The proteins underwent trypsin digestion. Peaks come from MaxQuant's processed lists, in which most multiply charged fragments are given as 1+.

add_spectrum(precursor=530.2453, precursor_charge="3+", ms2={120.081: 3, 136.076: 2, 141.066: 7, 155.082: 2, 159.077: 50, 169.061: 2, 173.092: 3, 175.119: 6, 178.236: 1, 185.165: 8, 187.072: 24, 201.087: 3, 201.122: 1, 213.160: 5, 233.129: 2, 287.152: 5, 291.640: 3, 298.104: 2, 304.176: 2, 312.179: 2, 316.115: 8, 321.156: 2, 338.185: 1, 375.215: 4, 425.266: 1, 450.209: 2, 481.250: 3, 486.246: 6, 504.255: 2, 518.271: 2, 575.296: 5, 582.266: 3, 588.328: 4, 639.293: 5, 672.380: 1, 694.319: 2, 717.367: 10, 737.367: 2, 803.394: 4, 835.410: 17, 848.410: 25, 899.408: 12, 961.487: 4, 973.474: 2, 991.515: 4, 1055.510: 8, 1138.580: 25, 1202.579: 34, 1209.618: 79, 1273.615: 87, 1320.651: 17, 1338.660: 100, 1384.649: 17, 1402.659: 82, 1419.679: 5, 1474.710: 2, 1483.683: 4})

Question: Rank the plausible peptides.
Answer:
1) DAEAFRPYGPM[+15.9949]YR | secure

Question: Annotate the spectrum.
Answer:
immonium F 120.08
immonium Y 136.08
int. GP 155.08
a2 159.08
b2-H2O 169.06
int. AE-CO 173.09
y1 175.12
b2 187.07
int. AE 201.09
y4++ 291.64
b3-H2O 298.10
int. FR 304.18
b3 316.12
y2-NH3 321.16
y2 338.19
int. AFR 375.22
y7++ 450.21
int. EAFR 504.26
y4-CH4SO 518.27
y5-CH4SO 575.30
y4 582.27
y5 639.29
y7-CH4SO 835.41
y7 899.41
y8-CH4SO 991.52
y8 1055.51
y9-CH4SO 1138.58
y9 1202.58
y10-CH4SO 1209.62
y10 1273.62
y11-CH4SO 1338.66
y11-H2O 1384.65
y11 1402.66

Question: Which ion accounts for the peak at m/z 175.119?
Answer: It is y1 at m/z 175.119: the last residue (R), charge 1+.

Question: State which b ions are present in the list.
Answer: b2 and b3.

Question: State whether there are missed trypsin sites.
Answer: No.

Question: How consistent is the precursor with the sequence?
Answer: The theoretical m/z is 530.2453, which gives an error of 0.0 ppm.